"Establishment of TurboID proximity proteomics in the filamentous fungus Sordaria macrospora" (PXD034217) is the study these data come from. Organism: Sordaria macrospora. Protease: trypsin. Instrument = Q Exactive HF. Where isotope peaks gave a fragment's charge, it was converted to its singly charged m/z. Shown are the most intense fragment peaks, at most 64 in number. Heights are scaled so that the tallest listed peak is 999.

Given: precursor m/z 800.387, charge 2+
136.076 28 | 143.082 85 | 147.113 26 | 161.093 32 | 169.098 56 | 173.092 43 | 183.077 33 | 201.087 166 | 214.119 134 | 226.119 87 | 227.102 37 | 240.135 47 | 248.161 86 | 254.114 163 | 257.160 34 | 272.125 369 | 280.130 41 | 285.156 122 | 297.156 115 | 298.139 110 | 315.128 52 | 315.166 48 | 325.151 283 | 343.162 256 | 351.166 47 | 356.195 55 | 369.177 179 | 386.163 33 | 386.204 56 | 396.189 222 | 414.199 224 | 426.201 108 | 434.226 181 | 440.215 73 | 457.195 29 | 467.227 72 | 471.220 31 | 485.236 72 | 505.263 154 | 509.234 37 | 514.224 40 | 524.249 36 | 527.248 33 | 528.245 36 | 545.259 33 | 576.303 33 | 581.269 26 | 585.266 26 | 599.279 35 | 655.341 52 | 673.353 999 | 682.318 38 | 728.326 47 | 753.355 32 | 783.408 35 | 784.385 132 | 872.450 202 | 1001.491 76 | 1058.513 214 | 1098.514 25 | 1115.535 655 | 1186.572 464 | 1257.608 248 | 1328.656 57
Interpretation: EAAAAAGGEAQPAAGETK
Est. probability: 0.99
Share of listed intensity explained: 87%; Protein's organism: Sordaria macrospora; Measured neutral mass: 1598.759 Da; Order not fixed by the main ion series: E1-A2, A10-Q11, G15-E16
Explained peaks:
673.353: y_7
1115.535: y_12
1186.572: y_13
272.125: b_3
325.151: b_4-H2O
343.162: b_4
1257.608: y_14
414.199: b_5
396.189: b_5-H2O
1058.513: y_11
872.450: y_9
434.226: y_4
201.087: b_2
254.114: b_3-H2O
505.263: y_5
214.119: internal AAA
784.385: y_8-NH3
285.156: internal AAAA
297.156: internal AQP
426.201: internal EAQP
226.119: internal QP
248.161: y_2
143.082: internal AA
1001.491: y_10
467.227: b_6-H2O
485.236: b_6
1328.656: y_15
169.098: internal PA
386.204: a_5
655.341: y_7-H2O
315.128: internal AGGE
315.166: a_4
728.326: b_9
240.135: internal PAA
173.092: a_2
524.249: b_7-H2O
783.408: y_8-H2O
599.279: b_8
576.303: y_6
183.077: b_2-H2O
527.248: internal PAAGET
147.113: y_1
581.269: b_8-H2O
1098.514: y_12-NH3